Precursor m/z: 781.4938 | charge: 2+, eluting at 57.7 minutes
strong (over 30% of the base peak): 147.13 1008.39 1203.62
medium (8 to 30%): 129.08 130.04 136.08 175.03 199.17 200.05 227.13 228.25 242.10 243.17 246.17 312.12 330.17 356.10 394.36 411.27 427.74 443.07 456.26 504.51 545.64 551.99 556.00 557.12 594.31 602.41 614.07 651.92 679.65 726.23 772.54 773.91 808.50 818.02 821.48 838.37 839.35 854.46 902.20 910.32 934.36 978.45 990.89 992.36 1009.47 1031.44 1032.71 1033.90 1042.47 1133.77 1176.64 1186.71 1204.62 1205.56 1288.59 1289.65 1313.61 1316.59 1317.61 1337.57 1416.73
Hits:
1. IQNLVRPPLATIVK, very high
Elemental formula: C72H128N20O18
Calculated mass: 1560.9715 Da
Explained intensity: 27%
Bonds covered: 8 of 13
Stretches of unproven order: I1-Q2, L4-R6, P8-L9, A10-T11
Explained peaks: y1-H2O+ at 129.08; y1+ at 147.13; b2+ at 242.10; y2+ at 246.17; b3+ at 356.10; p-H2O++ at 772.54; b7+ at 821.48; y8+ at 838.37; y8+ iso1 at 839.35; b9+ at 1031.44; b11+ at 1203.62; b11+ iso1 at 1204.62; b12+ at 1316.59; b12+ iso1 at 1317.61

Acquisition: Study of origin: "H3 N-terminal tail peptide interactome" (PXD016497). The biological source of the sample is Xenopus laevis. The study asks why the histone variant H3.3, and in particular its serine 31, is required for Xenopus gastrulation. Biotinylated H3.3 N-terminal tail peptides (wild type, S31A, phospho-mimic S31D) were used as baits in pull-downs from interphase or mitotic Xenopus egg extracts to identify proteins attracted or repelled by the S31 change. Streptavidin beads carrying biotinylated H3.3 tail peptides incubated with interphase or mitotic egg extracts, washed, on-bead trypsin/LysC digestion, C18 StageTip desalting; RSLCnano nanoLC coupled to an Orbitrap Fusion Tribrid; Sequest HF search (Proteome Discoverer). Recorded for this sample: material: egg extract; extract: biotinylated H3.3 N-terminal tail peptide pull-down, streptavidin beads. Protease for the digest: trypsin. Spectra were acquired by HCD fragmentation. Fragment masses are of low resolution, good to about 0.5 m/z.